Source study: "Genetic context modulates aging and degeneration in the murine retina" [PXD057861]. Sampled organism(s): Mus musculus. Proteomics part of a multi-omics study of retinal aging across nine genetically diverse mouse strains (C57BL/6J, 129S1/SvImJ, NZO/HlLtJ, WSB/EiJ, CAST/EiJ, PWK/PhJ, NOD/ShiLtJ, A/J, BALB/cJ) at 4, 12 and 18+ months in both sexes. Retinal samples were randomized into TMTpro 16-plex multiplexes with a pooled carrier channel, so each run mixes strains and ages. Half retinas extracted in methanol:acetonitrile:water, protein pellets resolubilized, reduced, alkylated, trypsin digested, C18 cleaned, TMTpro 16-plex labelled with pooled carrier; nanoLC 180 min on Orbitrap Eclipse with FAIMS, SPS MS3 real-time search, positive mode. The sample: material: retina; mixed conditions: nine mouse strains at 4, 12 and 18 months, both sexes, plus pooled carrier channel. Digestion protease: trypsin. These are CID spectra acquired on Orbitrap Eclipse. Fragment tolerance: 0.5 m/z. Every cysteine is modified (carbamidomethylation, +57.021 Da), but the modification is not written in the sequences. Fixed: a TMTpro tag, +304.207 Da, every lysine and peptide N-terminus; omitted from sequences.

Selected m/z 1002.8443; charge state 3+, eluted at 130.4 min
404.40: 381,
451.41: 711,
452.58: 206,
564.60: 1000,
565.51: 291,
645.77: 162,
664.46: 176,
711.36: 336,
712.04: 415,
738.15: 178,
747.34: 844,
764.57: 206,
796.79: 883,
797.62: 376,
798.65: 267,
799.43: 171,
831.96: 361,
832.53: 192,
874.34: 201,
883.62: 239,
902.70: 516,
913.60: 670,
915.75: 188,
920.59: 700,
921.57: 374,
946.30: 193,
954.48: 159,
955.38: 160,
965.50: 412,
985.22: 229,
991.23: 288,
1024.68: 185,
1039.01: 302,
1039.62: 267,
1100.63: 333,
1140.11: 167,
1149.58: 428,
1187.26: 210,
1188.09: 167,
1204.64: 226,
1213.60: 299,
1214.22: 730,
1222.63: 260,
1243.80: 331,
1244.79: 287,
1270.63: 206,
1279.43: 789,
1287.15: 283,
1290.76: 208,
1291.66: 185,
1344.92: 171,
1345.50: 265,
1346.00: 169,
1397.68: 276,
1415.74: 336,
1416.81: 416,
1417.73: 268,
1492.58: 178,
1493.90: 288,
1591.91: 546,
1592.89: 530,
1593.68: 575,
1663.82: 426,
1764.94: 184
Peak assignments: y1 +K (451.41) | y2 +L (564.60) | y5 +DSF (913.60) | y8 +GSW (1243.80) | y9 +T (1344.92) | y10 +A (1415.74) | b1 +V (404.40) | b4 +SCL (764.57) | b6 +GV (920.59) | b10 (1290.76) | b12 +MA (1492.58) | b12²⁺ (747.34) | b13 +V (1591.91) | b13²⁺ (796.79) | b14²⁺ +A (831.96) | b17²⁺ +TGS (954.48) | y10-H2O (1397.68) | b8-H2O (1100.63) | b12-H2O²⁺ (738.15) | y3 or b11²⁺ (711.36) | y1 iso1 (452.58) | y2 iso1 (565.51) | b6 iso1 (921.57) | y8 iso1 (1244.79) | b10 iso1 (1291.66) | b13 iso1 (1592.89)
Candidate: VSCLGVTD[Dehydrated]DGMAVATGSWDSFLK (0.35) or VSCLGVT[Dehydrated]DDGMAVATGSWDSFLK (0.25) or VSCLGVTDD[Dehydrated]GMAVATGSWDSFLK (0.25)
Observed mass: 3005.511 Da